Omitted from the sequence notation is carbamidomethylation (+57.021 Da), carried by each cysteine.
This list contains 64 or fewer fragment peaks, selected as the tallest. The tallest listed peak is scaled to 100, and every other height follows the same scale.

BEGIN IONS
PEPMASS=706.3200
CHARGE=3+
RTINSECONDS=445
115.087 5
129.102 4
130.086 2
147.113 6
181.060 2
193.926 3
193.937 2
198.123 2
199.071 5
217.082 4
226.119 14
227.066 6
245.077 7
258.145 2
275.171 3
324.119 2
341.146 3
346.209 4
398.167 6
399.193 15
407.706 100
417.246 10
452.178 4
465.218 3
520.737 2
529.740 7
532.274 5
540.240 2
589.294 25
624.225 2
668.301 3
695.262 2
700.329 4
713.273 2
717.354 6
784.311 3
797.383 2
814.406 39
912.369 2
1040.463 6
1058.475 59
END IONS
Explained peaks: 147.11 = y1; 275.17 = y2; 346.21 = y3; 417.25 = y4; 532.27 = y5; 589.29 = y6; 717.35 = y7; 814.41 = y8; 407.71 = y8(2+); 465.22 = y9(2+); 1058.48 = y10; 529.74 = y10(2+); 129.10 = y1-18; 130.09 = y1-17; 258.15 = y2-17; 797.38 = y8-17; 399.19 = y8-17(2+); 1040.46 = y10-18; 520.74 = y10-18(2+); 700.33 = precursor-18(3+); 198.12 = internal PQ-28; 217.08 = internal ED-28; 226.12 = internal PQ; 227.07 = internal ED-18; 245.08 = internal ED; 341.15 = internal DPQ; 398.17 = internal DPQG; 540.24 = internal PQGDAA
Possible identities:
* [Carbamyl]-CCLVPSSLVEDPQGDAAQK, probable
Modifications: carbamylation on the N-terminus
Molecular formula: C86H141N25O33S2
Bonds covered: 10 of 18
Observed mass: 2115.938 Da

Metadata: The sample was sourced from Homo sapiens. Conditions of this sample: material: blood plasma; clinical group: obesity; extract: undepleted plasma digest. Peptides were fragmented with HCD.